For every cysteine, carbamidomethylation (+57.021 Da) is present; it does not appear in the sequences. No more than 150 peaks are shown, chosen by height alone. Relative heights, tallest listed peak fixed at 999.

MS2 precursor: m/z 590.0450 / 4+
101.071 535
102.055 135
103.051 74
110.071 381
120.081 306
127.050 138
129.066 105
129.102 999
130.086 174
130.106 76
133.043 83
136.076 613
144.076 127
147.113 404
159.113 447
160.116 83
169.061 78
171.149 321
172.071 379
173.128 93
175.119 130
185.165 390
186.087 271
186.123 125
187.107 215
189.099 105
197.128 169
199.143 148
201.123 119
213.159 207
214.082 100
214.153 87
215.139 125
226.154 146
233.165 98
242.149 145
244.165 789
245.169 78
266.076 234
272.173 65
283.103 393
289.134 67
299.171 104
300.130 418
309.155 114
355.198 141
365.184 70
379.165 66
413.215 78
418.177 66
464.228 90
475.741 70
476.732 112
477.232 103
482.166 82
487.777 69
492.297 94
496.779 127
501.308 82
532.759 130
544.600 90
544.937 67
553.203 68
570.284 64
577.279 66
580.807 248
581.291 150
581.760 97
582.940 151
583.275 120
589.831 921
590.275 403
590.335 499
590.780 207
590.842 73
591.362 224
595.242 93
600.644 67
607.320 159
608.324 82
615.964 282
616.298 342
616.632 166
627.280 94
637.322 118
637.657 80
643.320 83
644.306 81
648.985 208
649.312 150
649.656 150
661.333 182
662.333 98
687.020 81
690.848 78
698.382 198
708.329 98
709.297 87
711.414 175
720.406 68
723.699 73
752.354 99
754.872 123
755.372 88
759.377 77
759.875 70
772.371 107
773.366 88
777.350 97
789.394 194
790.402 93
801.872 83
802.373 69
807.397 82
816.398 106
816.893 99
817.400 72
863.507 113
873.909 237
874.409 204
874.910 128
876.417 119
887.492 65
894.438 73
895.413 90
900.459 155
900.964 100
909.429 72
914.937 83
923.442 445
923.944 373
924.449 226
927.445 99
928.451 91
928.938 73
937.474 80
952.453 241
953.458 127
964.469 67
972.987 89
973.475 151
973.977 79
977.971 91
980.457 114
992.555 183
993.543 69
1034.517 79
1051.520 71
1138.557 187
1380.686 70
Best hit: NGQLVVDNHEISVYQCKEPK
P(correct): 99%
PTMs: only the fixed ones | Calculated mass: 2356.1481 Da | Explained intensity: 57% | Bond coverage: 17 of 19 | Protein match: Glyceraldehyde-3-phosphate dehydrogenase, testis-specific (GAPDHS, O14556) | Position in protein: 135-154 | Neutral mass: 2356.151 Da
Labelled peaks: y1 at 147.113, y2 at 244.165, y3^2 at 187.107, y4 at 501.308, y5 at 661.333, y6 at 789.394, y7 at 952.453, y7^2 at 476.732, y8 at 1051.520, y9 at 1138.557, y11 at 1380.686, y11^2 at 690.848, y12^2 at 759.377, y13^2 at 816.398, y13^3 at 544.600, y14^2 at 873.909, y14^3 at 582.940, y15^2 at 923.442, y15^3 at 615.964, y16^2 at 972.987, y16^3 at 648.985, b2 at 172.071, b3 at 300.130, b4 at 413.215, b16^2 at 928.938, y1-18 at 129.102, y1-17 at 130.086, y2-18 at 226.154, y3-18 at 355.198, y4-18^2 at 242.149, y5-18 at 643.320, y5-17 at 644.306, y6-17 at 772.371, y13-18^2 at 807.397, y15-17^2 at 914.937, y16-17^2 at 964.469, b3-17 at 283.103, a2 at 144.076, internal VV-28 at 171.149, internal IS-28 at 173.128, internal LV-28 at 185.165, internal GQ at 186.087, internal VV at 199.143, internal IS at 201.123, internal LV at 213.159, internal CK at 289.134, internal GQL at 299.171, internal CKE at 418.177, imm. Q at 101.071, imm. E at 102.055, imm. H at 110.071, imm. C(cam) at 133.043, imm. Y at 136.076, y1-18 13C at 130.106, y2 13C at 245.169, y7^2 13C at 477.232, y13^3 13C at 544.937, y14^3 13C at 583.275, y15^3 13C at 616.298, y15^3 13C2 at 616.632, y5 13C at 662.333, y12^2 13C at 759.875, y6 13C at 790.402, y13^2 13C at 816.893, y13^2 13C2 at 817.400, y14^2 13C at 874.409, y14^2 13C2 at 874.910, y15^2 13C at 923.944, y15^2 13C2 at 924.449, y7 13C at 953.458

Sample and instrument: Sample organism: Homo sapiens. Experimental condition: material: ejaculated spermatozoa. Digestion was done with trypsin. The peptide ions were fragmented by HCD.